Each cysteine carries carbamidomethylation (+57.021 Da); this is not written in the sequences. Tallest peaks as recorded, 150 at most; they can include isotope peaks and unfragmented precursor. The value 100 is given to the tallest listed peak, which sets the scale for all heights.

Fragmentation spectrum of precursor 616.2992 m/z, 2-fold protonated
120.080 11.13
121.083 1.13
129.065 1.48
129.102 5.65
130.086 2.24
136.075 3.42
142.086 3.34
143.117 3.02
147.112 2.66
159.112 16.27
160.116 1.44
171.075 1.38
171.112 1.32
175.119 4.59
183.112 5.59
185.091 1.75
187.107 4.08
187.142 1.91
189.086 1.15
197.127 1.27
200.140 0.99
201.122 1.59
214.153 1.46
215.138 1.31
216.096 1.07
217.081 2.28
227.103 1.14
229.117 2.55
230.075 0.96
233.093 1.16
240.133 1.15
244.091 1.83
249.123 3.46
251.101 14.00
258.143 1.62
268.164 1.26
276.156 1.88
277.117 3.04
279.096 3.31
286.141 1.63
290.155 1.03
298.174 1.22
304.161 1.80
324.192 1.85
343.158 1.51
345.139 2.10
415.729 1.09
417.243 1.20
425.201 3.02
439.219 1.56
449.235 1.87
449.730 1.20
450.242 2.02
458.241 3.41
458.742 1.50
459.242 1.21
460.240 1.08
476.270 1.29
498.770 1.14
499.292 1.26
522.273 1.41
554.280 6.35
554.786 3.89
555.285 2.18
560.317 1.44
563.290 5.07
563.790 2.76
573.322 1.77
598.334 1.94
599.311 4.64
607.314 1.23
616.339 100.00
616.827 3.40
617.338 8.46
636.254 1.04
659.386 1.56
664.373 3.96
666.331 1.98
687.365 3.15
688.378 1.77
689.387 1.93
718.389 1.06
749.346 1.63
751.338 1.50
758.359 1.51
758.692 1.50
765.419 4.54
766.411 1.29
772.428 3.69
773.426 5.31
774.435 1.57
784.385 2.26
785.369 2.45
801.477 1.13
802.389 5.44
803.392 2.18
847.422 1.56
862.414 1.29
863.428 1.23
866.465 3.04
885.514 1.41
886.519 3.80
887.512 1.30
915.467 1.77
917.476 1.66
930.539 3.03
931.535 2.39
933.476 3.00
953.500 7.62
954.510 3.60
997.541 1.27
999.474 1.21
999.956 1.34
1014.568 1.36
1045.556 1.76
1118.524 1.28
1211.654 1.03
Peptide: DYSTTTLQFR
How sure: very strong, 99%
Molecular formula: C54H82N14O19
Calculated monoisotopic mass: 1230.5881 Da
Matched intensity: 16%
Bonds covered: 6 of 9
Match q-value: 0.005
Precursor neutral mass: 1230.584 Da
Assignments:
| m/z | ion |
|---|---|
| 120.080 | Imm-F |
| 121.083 | Imm-F M+1 |
| 136.075 | Imm-Y |
| 175.119 | y1+ |
| 251.101 | a2+ |
| 279.096 | b2+ |
| 450.242 | y3+ |
| 664.373 | y5+ |
| 765.419 | y6+ |
| 866.465 | y7+ |
| 953.500 | y8+ |
| 954.510 | y8+ M+1 |

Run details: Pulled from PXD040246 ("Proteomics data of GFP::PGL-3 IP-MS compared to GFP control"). Species: Caenorhabditis elegans. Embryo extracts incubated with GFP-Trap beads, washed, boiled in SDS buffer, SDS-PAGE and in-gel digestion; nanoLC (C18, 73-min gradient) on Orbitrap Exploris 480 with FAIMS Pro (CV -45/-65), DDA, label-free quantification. Experimental condition: material: embryos; treatment: heat stress (26 °C); extract: GFP-Trap immunoprecipitation. The protease here was trypsin. Acquisition: HCD on Orbitrap Exploris 480.